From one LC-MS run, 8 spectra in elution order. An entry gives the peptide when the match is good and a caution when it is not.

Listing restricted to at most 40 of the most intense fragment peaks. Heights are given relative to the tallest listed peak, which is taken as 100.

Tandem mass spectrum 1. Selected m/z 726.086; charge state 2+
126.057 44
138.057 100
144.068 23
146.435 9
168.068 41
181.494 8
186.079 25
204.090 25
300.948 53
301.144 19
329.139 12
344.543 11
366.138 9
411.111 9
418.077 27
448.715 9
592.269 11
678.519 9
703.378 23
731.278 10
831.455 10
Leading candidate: none found

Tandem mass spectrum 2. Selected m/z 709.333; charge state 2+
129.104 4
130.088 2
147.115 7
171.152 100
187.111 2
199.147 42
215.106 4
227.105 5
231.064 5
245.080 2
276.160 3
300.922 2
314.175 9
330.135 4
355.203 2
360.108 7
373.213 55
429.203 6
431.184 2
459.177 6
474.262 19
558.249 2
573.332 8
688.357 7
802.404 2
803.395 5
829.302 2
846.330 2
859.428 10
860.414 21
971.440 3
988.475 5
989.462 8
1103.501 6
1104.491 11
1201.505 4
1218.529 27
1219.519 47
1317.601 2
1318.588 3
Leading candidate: no peptide assigned

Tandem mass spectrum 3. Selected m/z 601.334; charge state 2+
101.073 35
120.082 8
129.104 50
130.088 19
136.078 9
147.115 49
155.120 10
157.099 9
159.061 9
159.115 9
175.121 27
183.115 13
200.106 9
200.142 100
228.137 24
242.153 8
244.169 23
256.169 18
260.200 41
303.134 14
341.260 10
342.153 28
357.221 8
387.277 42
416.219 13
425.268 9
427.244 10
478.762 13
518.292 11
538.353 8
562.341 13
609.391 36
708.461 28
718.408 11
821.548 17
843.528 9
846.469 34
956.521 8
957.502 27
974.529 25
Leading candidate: NIQEIESQIK 0.80 or anything else 0.20
Fragment annotation:
101.073 35 imm(Q)
120.082 8 ?
129.104 50 y1-18
130.088 19 y1-17
136.078 9 ?
147.115 49 y1
155.120 10 ?
157.099 9 ?
159.061 9 ?
159.115 9 ?
175.121 27 ?
183.115 13 ?
200.106 9 ?
200.142 100 a2
228.137 24 b2
242.153 8 internal IQ
244.169 23 ?
256.169 18 ?
260.200 41 y2
303.134 14 ?
341.260 10 ?
342.153 28 ?
357.221 8 ?
387.277 42 ?
416.219 13 ?
425.268 9 ?
427.244 10 ?
478.762 13 y8-18^2
518.292 11 ?
538.353 8 ?
562.341 13 ?
609.391 36 ?
708.461 28 ?
718.408 11 ?
821.548 17 ?
843.528 9 ?
846.469 34 y7
956.521 8 y8-18
957.502 27 y8-17
974.529 25 y8

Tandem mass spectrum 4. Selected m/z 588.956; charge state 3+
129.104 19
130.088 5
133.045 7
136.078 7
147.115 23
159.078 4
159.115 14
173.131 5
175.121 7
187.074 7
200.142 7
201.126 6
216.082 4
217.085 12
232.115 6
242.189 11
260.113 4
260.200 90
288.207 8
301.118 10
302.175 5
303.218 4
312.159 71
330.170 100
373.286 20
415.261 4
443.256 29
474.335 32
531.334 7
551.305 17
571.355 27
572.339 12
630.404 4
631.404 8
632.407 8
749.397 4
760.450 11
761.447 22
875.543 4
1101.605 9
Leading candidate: unidentified

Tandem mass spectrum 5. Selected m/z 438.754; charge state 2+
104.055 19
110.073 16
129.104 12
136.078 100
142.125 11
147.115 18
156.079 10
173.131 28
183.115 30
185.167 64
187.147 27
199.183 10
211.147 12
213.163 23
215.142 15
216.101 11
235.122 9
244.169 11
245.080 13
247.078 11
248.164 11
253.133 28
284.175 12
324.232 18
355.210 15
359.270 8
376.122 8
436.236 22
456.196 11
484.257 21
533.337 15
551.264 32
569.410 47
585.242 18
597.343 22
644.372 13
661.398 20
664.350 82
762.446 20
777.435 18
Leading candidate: VLIDNFR 0.70 or anything else 0.30
Fragment annotation:
104.055 19 ?
110.073 16 ?
129.104 12 ?
136.078 100 ?
142.125 11 ?
147.115 18 ?
156.079 10 ?
173.131 28 ?
183.115 30 ?
185.167 64 a2
187.147 27 ?
199.183 10 ?
211.147 12 ?
213.163 23 b2
215.142 15 ?
216.101 11 ?
235.122 9 ?
244.169 11 ?
245.080 13 ?
247.078 11 ?
248.164 11 ?
253.133 28 ?
284.175 12 ?
324.232 18 ?
355.210 15 ?
359.270 8 ?
376.122 8 ?
436.236 22 y3
456.196 11 ?
484.257 21 ?
533.337 15 ?
551.264 32 y4
569.410 47 ?
585.242 18 ?
597.343 22 ?
644.372 13 ?
661.398 20 ?
664.350 82 y5
762.446 20 ?
777.435 18 y6

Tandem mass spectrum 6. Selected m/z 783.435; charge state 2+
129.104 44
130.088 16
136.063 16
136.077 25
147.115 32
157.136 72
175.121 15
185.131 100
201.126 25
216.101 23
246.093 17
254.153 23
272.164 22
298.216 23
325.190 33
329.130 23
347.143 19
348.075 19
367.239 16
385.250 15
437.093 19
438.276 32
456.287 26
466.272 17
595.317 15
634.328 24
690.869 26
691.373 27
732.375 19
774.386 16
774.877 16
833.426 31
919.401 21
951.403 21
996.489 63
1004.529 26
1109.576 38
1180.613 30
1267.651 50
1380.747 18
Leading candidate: no confident match

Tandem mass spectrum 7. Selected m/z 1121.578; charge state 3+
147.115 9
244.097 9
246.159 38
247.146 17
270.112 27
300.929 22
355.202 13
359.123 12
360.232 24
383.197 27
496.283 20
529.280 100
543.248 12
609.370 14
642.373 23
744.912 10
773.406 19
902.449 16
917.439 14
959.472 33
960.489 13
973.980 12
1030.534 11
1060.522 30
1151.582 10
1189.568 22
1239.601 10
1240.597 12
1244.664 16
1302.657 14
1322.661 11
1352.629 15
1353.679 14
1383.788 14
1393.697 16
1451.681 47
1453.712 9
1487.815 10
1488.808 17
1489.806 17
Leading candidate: unknown

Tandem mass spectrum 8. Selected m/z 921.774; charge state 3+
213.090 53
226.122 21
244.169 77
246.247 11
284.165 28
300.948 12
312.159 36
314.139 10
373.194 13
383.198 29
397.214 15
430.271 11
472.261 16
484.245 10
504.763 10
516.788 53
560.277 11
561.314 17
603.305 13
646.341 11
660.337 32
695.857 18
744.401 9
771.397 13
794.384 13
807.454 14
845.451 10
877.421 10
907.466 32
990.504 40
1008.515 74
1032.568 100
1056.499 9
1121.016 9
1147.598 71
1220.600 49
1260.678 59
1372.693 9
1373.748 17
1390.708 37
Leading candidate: unidentified

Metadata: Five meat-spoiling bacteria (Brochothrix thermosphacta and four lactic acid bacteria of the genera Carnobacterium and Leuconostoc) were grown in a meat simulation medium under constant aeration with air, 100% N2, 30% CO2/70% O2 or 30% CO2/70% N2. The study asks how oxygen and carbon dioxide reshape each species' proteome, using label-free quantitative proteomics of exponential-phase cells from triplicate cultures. Sample conditions: material: bacterial cells; medium: meat simulation medium; time: exponential growth phase. Digestion: trypsin. The mass spectrometer used was Q Exactive HF-X, with HCD as the fragmentation method.